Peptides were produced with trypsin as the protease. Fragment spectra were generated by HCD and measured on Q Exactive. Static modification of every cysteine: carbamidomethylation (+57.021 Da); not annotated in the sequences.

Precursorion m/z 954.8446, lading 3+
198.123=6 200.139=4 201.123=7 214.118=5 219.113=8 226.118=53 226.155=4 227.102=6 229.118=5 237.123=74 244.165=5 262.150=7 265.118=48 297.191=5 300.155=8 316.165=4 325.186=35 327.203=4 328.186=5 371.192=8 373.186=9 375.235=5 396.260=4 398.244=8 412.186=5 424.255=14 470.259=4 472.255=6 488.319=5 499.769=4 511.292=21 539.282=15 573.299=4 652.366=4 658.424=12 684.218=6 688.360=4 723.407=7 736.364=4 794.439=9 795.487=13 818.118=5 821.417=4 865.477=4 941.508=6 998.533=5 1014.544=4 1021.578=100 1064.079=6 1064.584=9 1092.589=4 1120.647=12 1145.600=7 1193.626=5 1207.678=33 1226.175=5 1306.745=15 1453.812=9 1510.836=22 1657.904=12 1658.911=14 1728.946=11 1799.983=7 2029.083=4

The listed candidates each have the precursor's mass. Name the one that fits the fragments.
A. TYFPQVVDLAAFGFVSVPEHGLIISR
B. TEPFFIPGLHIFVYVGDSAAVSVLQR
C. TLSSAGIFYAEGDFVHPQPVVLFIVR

(A)
Tally of matched b and y ions: 22 for A, 1 for B and 0 for C.

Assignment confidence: 0.99
Peak identities:
- 262.150: y2
- 375.235: y3
- 488.319: y4
- 658.424: y6
- 795.487: y7
- 398.244: y7^2+
- 1021.578: y9
- 511.292: y9^2+
- 1120.647: y10
- 1207.678: y11
- 1306.745: y12
- 1453.812: y13
- 1510.836: y14
- 1657.904: y15
- 1728.946: y16
- 1799.983: y17
- 1014.544: y19^2+
- 1064.079: y20^2+
- 1226.175: y23^2+
- 265.118: b2
- 412.186: b3
- 736.364: b6
- 237.123: a2
- 198.123: int. PQ-CO
- 201.123: int. IS
- 219.113: int. AF
- 226.118: int. PQ
- 227.102: int. PE
- 229.118: int. DL
- 300.155: int. DLA
- 325.186: int. PQV
- 327.203: int. QVV
- 328.186: int. VDL
- 371.192: int. DLAA
- 373.186: int. FPQ
- 424.255: int. PQVV
- 472.255: int. FPQV
- 539.282: int. PQVVD
- 652.366: int. PQVVDL
- 1064.584: y20^2+ iso1
- 1658.911: y15 iso1